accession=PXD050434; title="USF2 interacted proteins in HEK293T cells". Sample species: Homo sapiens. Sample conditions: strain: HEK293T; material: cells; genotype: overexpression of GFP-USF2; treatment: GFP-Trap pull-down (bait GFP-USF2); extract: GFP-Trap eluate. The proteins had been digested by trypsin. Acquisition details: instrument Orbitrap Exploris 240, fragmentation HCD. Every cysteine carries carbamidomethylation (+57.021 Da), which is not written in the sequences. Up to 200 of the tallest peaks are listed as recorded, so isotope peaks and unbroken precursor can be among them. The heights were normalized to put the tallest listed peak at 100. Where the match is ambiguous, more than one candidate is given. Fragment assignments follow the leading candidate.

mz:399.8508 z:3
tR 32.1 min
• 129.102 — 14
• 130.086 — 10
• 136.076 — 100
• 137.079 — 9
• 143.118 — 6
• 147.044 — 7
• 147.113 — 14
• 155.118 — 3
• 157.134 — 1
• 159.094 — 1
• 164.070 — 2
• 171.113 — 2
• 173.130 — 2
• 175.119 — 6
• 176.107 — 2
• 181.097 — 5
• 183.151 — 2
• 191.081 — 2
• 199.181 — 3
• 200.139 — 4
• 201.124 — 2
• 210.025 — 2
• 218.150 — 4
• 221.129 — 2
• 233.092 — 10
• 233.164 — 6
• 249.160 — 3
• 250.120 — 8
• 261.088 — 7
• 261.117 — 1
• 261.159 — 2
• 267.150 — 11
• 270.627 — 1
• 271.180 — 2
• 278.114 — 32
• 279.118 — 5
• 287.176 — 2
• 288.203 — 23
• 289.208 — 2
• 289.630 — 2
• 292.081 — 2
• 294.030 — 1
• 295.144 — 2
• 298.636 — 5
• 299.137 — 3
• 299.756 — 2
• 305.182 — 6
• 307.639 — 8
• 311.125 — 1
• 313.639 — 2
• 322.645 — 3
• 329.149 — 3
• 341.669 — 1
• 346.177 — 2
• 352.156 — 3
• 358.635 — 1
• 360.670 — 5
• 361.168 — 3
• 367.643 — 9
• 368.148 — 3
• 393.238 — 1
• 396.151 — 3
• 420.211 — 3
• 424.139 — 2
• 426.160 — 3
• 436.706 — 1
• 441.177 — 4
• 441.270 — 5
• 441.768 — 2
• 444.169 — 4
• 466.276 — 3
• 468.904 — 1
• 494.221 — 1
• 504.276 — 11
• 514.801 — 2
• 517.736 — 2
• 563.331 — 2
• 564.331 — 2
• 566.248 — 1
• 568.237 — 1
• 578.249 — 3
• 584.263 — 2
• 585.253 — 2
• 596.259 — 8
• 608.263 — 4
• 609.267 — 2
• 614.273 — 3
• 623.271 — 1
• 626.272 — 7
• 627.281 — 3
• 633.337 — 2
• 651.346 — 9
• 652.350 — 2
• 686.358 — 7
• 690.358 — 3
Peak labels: 136.076 imm Y; 278.114 b2; 129.102 y1-H2O; 147.113 y1; 130.086 y1-NH3; 137.079 imm Y iso1; 250.120 a2; 261.088 b2-NH3; 626.272 y6-H2O; 305.182 y3; 279.118 b2 iso1; 441.177 b3; 218.150 y2; 200.139 y2-H2O; 444.169 y4; 322.645 y6++; 627.281 y6-H2O iso1; 426.160 y4-H2O; 313.639 y6-H2O++; 201.124 y2-NH3; 517.736 y9++
Best candidate: YNYLSLDSAK with an aluminium ion in place of three protons (+23.958 Da); the site is not settled (confidence 90%)
Source protein: Unconventional myosin-Ib (MYO1B, O43795) | Protein's organism: Homo sapiens | Precursor neutral mass: 1196.531 Da